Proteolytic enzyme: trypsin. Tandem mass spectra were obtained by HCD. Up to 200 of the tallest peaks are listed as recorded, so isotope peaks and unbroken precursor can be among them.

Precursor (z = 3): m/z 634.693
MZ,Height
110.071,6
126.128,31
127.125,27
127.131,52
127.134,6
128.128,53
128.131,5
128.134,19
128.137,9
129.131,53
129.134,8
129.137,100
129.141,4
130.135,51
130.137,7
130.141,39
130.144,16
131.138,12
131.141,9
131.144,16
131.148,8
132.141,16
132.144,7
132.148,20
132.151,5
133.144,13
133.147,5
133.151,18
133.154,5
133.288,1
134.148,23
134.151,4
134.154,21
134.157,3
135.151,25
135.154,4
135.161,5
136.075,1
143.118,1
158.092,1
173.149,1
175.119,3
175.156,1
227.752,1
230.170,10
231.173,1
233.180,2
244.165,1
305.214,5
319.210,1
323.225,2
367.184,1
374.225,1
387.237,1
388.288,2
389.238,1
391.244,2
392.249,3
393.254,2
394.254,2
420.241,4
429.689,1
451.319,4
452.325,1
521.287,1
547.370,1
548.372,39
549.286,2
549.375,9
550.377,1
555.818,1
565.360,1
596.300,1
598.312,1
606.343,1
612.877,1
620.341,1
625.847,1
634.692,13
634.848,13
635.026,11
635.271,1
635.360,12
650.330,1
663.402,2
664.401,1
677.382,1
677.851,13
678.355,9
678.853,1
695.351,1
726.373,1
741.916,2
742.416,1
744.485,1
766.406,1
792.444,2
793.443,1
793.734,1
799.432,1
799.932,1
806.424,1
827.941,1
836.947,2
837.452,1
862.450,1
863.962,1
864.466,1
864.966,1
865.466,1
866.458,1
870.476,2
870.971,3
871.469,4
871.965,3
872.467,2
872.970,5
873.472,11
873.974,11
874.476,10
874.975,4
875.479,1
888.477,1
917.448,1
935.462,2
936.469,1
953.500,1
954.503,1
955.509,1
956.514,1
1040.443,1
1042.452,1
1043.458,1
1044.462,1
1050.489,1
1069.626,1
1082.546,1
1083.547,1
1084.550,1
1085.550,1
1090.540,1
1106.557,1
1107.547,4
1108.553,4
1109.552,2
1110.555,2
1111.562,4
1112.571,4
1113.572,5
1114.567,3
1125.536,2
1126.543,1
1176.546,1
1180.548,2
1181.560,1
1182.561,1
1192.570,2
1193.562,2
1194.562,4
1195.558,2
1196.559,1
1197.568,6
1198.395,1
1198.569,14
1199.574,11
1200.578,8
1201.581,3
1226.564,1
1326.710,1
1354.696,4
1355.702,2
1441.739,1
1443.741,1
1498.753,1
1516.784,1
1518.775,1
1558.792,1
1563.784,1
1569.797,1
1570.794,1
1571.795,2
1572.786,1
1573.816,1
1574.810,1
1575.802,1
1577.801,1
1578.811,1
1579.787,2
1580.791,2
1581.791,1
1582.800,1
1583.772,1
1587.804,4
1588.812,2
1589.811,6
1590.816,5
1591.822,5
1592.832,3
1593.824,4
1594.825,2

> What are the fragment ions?
451.319 y1, 548.372 y2, 663.402 y3, 792.444 y4, 612.877 y5++, 741.916 y7++, 420.241 b1, 549.286 b2, 555.818 b4++, 620.341 b5++, 1354.696 b6, 677.851 b6++, 726.373 b7++, 392.249 a1, 521.287 a2, 650.330 a3, 1326.710 a6, 634.692 precursor+++, 677.382 int K[+304.2071]ED, 806.424 int EK[+304.2071]ED, 305.214 tag ion, 126.128 reporter ion, 127.125 reporter ion, 127.131 reporter ion, 127.134 reporter ion, 128.128 reporter ion, 128.131 reporter ion, 128.134 reporter ion, 128.137 reporter ion, 129.131 reporter ion, 129.134 reporter ion, 129.137 reporter ion, 129.141 reporter ion, 130.135 reporter ion, 130.137 reporter ion, 130.141 reporter ion, 130.144 reporter ion, 131.138 reporter ion, 131.141 reporter ion, 131.144 reporter ion, 131.148 reporter ion, 132.141 reporter ion, 132.144 reporter ion, 132.148 reporter ion, 132.151 reporter ion, 133.144 reporter ion, 133.147 reporter ion, 133.151 reporter ion, 133.154 reporter ion, 134.148 reporter ion, 134.151 reporter ion, 134.154 reporter ion, 134.157 reporter ion, 135.151 reporter ion, 135.154 reporter ion, 135.161 reporter ion, 393.254 a1 isotope, 452.325 y1 isotope, 549.375 y2 isotope, 550.377 y2 2nd isotope, 635.026 precursor+++ isotope, 635.360 precursor+++ 2nd isotope, 664.401 y3 isotope, 678.355 b6++ isotope, 678.853 b6++ 2nd isotope, 742.416 y7++ isotope, 793.443 y4 isotope, 1355.702 b6 isotope

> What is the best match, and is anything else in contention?
[+304.2071]-DEEK[+304.2071]EDPK[+304.2071] (prob. 0.99)

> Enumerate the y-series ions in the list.
y1, y2, y3, y4, y5 and y7.

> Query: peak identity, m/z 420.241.
The peak at m/z 420.241 is assigned to b1, which represents the first residue (D), charge 1+.

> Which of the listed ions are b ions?
b1, b2, b4, b5, b6 and b7.